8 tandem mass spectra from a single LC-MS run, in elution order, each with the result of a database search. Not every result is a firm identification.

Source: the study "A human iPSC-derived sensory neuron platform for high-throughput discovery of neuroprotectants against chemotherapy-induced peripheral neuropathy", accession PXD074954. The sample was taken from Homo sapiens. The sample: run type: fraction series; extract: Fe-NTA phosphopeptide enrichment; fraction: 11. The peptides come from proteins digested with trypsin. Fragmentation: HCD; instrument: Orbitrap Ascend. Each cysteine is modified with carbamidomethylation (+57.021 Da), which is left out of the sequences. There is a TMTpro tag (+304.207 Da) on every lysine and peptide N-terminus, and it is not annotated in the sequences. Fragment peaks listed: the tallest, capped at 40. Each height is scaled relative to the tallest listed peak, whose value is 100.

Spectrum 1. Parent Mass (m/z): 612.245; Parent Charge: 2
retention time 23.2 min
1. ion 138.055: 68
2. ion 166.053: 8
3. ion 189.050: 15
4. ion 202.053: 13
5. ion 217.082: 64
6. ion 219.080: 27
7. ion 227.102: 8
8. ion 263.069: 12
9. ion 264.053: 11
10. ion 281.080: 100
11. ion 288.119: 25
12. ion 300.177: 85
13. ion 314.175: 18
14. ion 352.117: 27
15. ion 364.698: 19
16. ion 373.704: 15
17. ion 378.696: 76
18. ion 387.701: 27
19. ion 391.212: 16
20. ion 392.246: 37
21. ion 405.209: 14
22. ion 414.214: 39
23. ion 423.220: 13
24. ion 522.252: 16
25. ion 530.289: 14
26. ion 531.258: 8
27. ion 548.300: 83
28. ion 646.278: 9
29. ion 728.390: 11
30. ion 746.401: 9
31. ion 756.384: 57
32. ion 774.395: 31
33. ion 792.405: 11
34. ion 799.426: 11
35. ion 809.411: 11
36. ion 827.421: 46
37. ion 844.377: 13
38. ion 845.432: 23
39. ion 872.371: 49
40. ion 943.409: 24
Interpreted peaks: y_2 +M[Oxidation]D = 281.08, y_3 +A = 352.12, b_1 +S = 392.25, b_3 +SS[Phospho] = 646.28, b_5 +PE = 872.37, b_6 +A = 943.41, y_2-CH4SO = 217.08, y_2-H2O = 263.07, y_3-CH4SO = 288.12, b_3-H3PO4 = 548.30, b_5-H3PO4 = 774.40, b_6-H3PO4 = 845.43, a_5 = 844.38
Peptide call: SSS[Phospho]PEAM[Oxidation]D, 85%; SS[Phospho]SPEAM[Oxidation]D, 15%
Same sequence; the site is what is uncertain.
Calculated monoisotopic mass: 1222.4749 Da

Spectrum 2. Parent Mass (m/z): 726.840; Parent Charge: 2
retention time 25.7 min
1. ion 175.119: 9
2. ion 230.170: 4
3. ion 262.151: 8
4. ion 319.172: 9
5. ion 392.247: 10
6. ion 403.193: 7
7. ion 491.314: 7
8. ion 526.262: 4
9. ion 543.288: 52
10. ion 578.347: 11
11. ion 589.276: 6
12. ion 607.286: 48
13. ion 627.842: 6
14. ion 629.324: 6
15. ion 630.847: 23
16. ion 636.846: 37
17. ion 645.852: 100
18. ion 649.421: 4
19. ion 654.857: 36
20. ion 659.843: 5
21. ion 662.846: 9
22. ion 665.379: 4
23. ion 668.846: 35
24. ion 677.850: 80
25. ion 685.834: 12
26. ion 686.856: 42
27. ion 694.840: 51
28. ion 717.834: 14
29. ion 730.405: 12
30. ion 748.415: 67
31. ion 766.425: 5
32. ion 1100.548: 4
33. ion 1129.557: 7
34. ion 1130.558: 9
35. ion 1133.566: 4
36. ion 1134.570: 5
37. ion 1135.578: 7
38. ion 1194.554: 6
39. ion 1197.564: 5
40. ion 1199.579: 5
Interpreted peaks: y_1 +R = 175.12, y_2 +S = 262.15, y_5 +PTM[Oxidation] = 607.29, b_1 +S = 392.25, b_2 +V = 491.31, b_3 +S = 578.35, b_4 +S = 665.38, y_5-CH4SO = 543.29, y_5-H2O = 589.28, b_5-H3PO4 = 748.42, parent-H3PO4^2 = 677.85, parent-CH4SO^2 = 694.84, parent-H2O^2 = 717.83
Peptide call: SVSST[Phospho]PTM[Oxidation]SR, 95%
Calculated monoisotopic mass: 1451.6652 Da

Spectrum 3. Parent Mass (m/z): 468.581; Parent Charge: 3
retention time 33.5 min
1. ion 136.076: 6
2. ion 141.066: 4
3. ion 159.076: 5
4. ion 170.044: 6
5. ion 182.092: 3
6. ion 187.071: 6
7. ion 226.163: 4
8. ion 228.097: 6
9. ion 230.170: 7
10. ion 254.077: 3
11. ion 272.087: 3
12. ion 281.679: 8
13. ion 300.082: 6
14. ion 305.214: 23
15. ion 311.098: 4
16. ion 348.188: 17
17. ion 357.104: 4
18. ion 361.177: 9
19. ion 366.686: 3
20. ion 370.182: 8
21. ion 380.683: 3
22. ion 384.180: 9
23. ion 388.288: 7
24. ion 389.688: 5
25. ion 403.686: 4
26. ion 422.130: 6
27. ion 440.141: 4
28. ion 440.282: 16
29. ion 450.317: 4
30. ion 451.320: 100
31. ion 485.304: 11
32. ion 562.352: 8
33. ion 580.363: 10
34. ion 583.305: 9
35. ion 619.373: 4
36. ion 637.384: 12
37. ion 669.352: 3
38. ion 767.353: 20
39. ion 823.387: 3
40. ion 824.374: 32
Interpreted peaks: y_1 +K = 451.32, y_1^2 = 226.16, y_2 +E = 580.36, y_3 +G = 637.38, b_2 +YD = 583.31, b_4 +S[Dehydrated]D = 767.35, b_5 +G = 824.37, y_2-H2O = 562.35, y_2-H2O^2 = 281.68, y_3-H2O = 619.37, a_1 = 440.28, internal GE-CO = 159.08, internal GE = 187.07, internal DS[Dehydrated]D = 300.08, internal DS[Dehydrated]DG = 357.10, imm(Y) = 136.08, cleaved tag = 305.21
Peptide call: YDS[Dehydrated]DGEK, 80%; YDSD[Dehydrated]GEK, 5%
Same sequence; the site is what is uncertain.

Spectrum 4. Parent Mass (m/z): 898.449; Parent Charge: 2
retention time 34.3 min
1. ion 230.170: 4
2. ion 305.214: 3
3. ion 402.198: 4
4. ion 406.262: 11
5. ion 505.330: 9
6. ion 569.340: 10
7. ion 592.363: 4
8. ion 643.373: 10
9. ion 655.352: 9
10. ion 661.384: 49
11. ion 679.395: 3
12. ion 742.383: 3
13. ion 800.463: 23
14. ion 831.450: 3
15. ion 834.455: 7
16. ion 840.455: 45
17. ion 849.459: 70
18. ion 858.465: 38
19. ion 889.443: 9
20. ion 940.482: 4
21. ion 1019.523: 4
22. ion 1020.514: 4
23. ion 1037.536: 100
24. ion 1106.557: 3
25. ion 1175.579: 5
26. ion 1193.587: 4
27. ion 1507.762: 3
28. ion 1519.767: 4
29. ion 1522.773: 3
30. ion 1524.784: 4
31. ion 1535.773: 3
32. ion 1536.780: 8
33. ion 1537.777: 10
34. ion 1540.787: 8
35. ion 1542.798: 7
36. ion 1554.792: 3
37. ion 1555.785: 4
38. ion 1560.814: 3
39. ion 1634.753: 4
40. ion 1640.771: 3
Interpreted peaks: y_5 = 402.20, y_7 +PR = 655.35, y_8 +S = 742.38, y_10 +PT = 940.48, y_11 +P = 1037.54, b_1 +T = 406.26, b_2 +V = 505.33, b_3 +S = 592.36, y_11-H2O = 1019.52, y_11-NH3 = 1020.51, y_12-H3PO4 = 1106.56, y_13-H3PO4 = 1193.59, b_4-H3PO4 = 661.38, parent-H3PO4^2 = 849.46, parent-H2O^2 = 889.44, cleaved tag = 305.21
Peptide call: TVSS[Phospho]PPTSPRPGSAA, 99%
Calculated monoisotopic mass: 1794.8838 Da

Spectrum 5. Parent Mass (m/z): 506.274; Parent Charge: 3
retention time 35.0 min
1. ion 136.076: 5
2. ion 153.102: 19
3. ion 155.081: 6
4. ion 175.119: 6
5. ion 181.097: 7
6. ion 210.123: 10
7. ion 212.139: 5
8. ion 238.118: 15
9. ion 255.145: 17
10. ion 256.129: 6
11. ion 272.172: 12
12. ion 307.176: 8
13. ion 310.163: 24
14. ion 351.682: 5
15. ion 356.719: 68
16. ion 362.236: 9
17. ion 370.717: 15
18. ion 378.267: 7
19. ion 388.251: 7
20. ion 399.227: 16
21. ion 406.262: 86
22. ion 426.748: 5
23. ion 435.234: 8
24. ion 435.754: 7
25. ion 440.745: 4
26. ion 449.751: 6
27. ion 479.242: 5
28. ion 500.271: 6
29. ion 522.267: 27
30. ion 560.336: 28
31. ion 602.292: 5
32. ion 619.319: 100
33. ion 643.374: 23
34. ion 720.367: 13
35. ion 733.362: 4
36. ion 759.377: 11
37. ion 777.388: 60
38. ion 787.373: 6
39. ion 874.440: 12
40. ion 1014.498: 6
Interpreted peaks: y_1 +R = 175.12, y_2 +P = 272.17, y_3 +Y = 435.23, y_4 +S = 522.27, y_5 +P = 619.32, y_5^2 = 310.16, y_6 +T = 720.37, y_7 +G = 777.39, y_8 +P = 874.44, y_9^2 +T[Dehydrated] = 479.24, y_10 +G = 1014.50, b_1 +T = 406.26, b_3 +PG = 560.34, b_4 +T[Dehydrated] = 643.37, y_2-NH3 = 255.15, y_5-NH3 = 602.29, y_6-H2O^2 = 351.68, y_7-H2O = 759.38, a_1 = 378.27, parent-H2O^3 = 500.27, internal T[Dehydrated]P-CO = 153.10, internal PG = 155.08, internal T[Dehydrated]P = 181.10, internal PGT[Dehydrated] = 238.12, internal PGT = 256.13, imm(Y) = 136.08
Peptide call: TPGT[Dehydrated]PGTPSYPR, 90%
Calculated monoisotopic mass: 1515.8006 Da

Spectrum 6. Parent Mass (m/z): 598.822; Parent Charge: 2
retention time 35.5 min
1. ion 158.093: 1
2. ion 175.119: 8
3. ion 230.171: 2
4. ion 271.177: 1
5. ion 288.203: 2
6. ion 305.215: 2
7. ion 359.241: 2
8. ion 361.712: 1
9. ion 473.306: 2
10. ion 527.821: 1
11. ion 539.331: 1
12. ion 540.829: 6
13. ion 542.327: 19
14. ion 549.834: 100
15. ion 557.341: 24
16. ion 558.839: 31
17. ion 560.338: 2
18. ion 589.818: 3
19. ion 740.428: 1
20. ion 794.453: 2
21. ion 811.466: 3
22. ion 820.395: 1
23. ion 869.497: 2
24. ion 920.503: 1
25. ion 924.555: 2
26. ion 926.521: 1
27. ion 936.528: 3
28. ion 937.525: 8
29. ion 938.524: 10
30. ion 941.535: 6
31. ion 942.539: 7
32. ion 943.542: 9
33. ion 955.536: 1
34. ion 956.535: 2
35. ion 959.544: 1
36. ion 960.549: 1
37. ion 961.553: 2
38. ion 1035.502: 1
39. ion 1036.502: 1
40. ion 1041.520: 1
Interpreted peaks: y_1 +R = 175.12, y_2 +I = 288.20, y_3 +A = 359.24, y_5 +PT = 557.34, b_2 +PA = 473.31, y_1-NH3 = 158.09, y_2-NH3 = 271.18, y_5-H2O = 539.33, b_3-H3PO4 = 542.33, b_5-H3PO4 = 740.43, b_5-H2O = 820.40, b_6-H3PO4 = 811.47, b_7-H3PO4 = 924.56, parent-H3PO4^2 = 549.83, parent-H2O^2 = 589.82, cleaved tag = 305.22
Peptide call: PAS[Phospho]PTAIR, 99%
Calculated monoisotopic mass: 1195.6287 Da

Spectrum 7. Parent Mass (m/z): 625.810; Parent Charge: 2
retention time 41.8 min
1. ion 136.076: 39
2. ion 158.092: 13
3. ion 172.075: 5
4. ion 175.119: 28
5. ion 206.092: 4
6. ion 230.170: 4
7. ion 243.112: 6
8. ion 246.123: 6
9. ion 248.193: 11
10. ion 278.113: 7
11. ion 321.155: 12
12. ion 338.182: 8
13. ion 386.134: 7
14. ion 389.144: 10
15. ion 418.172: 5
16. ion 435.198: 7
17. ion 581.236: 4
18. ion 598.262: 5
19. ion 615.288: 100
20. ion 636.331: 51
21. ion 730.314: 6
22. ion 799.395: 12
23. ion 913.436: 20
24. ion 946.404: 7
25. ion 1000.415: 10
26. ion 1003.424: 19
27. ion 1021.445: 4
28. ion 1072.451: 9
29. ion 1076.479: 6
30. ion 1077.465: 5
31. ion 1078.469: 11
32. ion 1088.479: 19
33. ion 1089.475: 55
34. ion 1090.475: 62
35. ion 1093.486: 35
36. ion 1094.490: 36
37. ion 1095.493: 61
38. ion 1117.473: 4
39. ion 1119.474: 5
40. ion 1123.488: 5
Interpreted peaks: y_1 +R = 175.12, y_2 +Y = 338.18, y_4 +YN = 615.29, y_5 +D = 730.31, b_3 +S[Dehydrated]FD = 636.33, b_4 +Y = 799.40, b_5 +N = 913.44, y_1-NH3 = 158.09, y_2-NH3 = 321.16, y_3-NH3 = 435.20, y_4-NH3 = 598.26, internal YN = 278.11, imm(Y) = 136.08
Peptide call: S[Dehydrated]FDYNYR, 85%; something unlisted, 15%
Calculated monoisotopic mass: 1249.6052 Da

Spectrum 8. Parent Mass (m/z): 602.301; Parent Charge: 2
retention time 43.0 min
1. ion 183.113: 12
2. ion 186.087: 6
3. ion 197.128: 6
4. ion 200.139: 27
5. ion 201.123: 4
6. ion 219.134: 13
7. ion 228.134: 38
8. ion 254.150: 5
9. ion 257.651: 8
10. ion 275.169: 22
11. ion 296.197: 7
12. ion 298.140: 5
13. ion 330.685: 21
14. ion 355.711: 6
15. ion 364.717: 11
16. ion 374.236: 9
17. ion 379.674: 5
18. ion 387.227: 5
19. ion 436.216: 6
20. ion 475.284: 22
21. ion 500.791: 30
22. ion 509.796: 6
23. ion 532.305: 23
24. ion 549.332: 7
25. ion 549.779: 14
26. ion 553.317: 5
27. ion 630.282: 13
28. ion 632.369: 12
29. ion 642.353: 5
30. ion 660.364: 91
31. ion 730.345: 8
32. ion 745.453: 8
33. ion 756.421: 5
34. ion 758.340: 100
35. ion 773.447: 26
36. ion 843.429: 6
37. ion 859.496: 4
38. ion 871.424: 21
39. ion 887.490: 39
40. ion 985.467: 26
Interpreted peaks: y_2 +LS = 219.13, b_3 +S[Phospho]TG = 630.28, b_4 +Q = 758.34, b_5 +L = 871.42, b_6 +N = 985.47, y_2-H2O = 201.12, b_2-H3PO4 = 475.28, b_3-H3PO4 = 532.31, b_4-H3PO4 = 660.36, b_5-H3PO4 = 773.45, b_6-H3PO4 = 887.49, a_4 = 730.35, a_5 = 843.43, parent-H3PO4^2 = 553.32, internal GQ = 186.09, internal LN-CO = 200.14, internal LN = 228.13
Peptide call: S[Phospho]TGQLNLS, 80%; ST[Phospho]GQLNLS, 15%
Same sequence; the site is what is uncertain.